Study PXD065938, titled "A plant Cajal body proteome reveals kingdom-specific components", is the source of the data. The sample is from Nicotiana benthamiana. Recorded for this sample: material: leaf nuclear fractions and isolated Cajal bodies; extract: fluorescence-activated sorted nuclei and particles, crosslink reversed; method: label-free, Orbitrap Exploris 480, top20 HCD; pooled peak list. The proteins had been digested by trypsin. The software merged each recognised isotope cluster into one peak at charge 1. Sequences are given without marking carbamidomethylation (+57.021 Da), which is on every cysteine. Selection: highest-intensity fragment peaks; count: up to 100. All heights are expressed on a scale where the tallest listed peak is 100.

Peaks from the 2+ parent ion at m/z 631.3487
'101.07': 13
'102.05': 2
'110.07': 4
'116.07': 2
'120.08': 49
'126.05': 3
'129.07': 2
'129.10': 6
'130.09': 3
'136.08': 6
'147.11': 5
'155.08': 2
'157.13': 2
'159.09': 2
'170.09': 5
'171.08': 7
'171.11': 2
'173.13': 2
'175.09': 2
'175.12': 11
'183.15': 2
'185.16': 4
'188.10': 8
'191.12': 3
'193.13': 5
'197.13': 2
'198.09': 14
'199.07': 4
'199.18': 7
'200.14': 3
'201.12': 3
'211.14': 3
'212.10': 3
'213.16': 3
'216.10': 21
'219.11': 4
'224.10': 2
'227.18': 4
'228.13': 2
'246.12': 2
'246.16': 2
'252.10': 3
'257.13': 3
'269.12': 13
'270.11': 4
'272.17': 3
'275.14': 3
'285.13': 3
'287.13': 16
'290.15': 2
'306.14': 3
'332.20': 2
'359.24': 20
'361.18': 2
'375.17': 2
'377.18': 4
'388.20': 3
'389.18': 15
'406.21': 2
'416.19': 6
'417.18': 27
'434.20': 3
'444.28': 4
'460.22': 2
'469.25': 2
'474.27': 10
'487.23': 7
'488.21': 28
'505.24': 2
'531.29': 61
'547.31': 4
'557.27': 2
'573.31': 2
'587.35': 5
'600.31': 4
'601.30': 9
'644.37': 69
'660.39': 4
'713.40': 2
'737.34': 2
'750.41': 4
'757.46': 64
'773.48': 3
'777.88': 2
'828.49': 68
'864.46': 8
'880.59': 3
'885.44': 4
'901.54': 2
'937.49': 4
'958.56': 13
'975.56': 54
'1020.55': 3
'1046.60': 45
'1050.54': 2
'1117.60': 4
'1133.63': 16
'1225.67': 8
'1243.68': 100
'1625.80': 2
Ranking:
- QSAFALLGDLAR, probability 0.99
Mods: none
Elemental formula: C56H92N16O17
Calculated monoisotopic mass: 1260.6826 Da
Precursor error: +0.2 ppm
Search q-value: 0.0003
Order not fixed by the main ion series: none
Annotated peaks: 644.37: y6, 828.49: y8, 757.46: y7, 531.29: y5, 975.56: y9, 120.08: imm. F, 1046.60: y10, 488.21: b5-NH3, 417.18: b4-NH3, 216.10: b2, 359.24: y3, 287.13: b3, 1133.63: y11, 198.09: b2-H2O, 101.07: a1, 269.12: b3-H2O, 175.12: y1, 474.27: y4, 601.30: b6-NH3, 188.10: a2, 199.18: int(LL-CO), 487.23: b5-H2O, 416.19: b4-H2O, 600.31: b6-H2O, 227.18: int(LL), 885.44: b9-H2O, 270.11: b3-NH3, 377.18: int(SAFA), 199.07: b2-NH3, 219.11: int(AF), 434.20: b4, 306.14: int(SAF), 191.12: int(AF-CO), 713.40: b7-H2O, 246.16: y2, 290.15: int(AFA), 332.20: int(FAL), 505.24: b5, 171.11: int(LG), 406.21: a4